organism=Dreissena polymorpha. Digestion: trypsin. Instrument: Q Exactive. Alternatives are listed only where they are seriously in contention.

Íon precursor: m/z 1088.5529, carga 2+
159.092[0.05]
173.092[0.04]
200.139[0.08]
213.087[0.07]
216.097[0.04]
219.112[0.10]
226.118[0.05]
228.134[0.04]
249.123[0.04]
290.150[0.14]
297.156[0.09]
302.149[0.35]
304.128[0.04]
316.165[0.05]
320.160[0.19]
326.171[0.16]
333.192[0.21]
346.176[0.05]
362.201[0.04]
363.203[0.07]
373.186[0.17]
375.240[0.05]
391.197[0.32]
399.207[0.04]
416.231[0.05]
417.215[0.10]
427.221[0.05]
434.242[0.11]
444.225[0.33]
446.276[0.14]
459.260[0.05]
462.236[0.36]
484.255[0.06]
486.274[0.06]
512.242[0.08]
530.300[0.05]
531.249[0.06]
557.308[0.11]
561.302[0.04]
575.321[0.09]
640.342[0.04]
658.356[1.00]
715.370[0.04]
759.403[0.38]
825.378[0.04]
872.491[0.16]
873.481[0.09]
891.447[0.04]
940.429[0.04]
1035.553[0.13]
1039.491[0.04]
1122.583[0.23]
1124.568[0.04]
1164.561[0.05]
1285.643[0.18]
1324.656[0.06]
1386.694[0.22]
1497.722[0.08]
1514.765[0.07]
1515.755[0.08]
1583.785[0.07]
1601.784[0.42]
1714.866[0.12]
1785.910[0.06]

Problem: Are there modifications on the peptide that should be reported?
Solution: Nope.

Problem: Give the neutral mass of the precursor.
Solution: It comes to 2175.091 Da, via (m/z − 1.00728) × 2.

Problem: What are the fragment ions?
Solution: y2 +WK at 333.192, y3 +L at 446.276, y4 +D at 561.302, y5 +P at 658.356, y6 +T at 759.403, y7 +L at 872.491, y8 +Y at 1035.553, y9 +S at 1122.583, y10 +Y at 1285.643, y11 +T at 1386.694, y12 +Q at 1514.765, y13 +S at 1601.784, y14 +I at 1714.866, y15 +A at 1785.910, b2 +AT at 173.092, b3 +F at 320.160, b4 +A at 391.197, b5 +A at 462.236, b6 +I at 575.321, y2-NH3 at 316.165, y5-H2O at 640.342, y12-NH3 at 1497.722, y13-H2O at 1583.785, b3-H2O at 302.149, b4-H2O at 373.186, b5-H2O at 444.225, b6-H2O at 557.308, a4 at 363.203, a5 at 434.242, int. PD at 213.087, int. SQ at 216.097, int. FA at 219.112, int. TF at 249.123, int. FAA at 290.150, int. PDL at 326.171, int. LTPD at 427.221, Imm-W at 159.092

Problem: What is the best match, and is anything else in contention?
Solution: ATFAAISQTYSYLTPDLWK
Conf.: firm

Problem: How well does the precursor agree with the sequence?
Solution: theoretical_mz=1088.5517; error=+1.1 ppm.

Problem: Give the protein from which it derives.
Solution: Small ribosomal subunit protein uS5 (DPMN_029944, A0A9D4RFR0), residues 348 to 366 (other genes whose proteins hold it: 1).